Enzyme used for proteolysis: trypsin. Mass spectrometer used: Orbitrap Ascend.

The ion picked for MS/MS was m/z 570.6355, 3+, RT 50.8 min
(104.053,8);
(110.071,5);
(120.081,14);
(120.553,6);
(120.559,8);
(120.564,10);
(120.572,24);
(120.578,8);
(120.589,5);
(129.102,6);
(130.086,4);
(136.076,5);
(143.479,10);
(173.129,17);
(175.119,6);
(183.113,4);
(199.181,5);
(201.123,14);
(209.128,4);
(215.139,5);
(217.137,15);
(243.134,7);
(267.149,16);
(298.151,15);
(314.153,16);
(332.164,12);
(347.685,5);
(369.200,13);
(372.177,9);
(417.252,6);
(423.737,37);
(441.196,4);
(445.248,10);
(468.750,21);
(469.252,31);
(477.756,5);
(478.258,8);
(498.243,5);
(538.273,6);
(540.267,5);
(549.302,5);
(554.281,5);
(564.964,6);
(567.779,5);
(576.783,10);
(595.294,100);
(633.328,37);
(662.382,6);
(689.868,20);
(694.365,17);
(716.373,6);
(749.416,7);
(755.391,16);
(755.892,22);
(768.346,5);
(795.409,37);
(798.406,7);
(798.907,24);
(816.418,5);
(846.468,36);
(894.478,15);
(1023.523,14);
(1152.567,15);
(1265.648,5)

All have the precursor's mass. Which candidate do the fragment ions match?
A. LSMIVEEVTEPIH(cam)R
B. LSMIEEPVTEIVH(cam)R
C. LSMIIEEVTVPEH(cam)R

Answer: C
Match counts for b and y ions: 10 for A, 10 for B and 21 for C.

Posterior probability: 0.90
Peak annotations: y1+ at 175.119, y2+ at 369.200, y3+ at 498.243, y4+ at 595.294, y4++ at 298.151, y5+ at 694.365, y5++ at 347.685, y6+ at 795.409, y7+ at 894.478, y8+ at 1023.523, y9+ at 1152.567, y9++ at 576.783, y10+ at 1265.648, y10++ at 633.328, y11++ at 689.868, y12++ at 755.391, y13++ at 798.907, b2+ at 201.123, b3+ at 332.164, b4+ at 445.248, b7+ at 816.418, y9-H2O++ at 567.779, b2-H2O+ at 183.113, b3-H2O+ at 314.153, b7-H2O+ at 798.406, a2+ at 173.129, a4+ at 417.252, precursor-NH3+++ at 564.964, int(IE-CO) at 215.139, int(IE) at 243.134, int(IEE) at 372.177, Imm-M at 104.053, Imm-H at 110.071, y12++ isotope at 755.892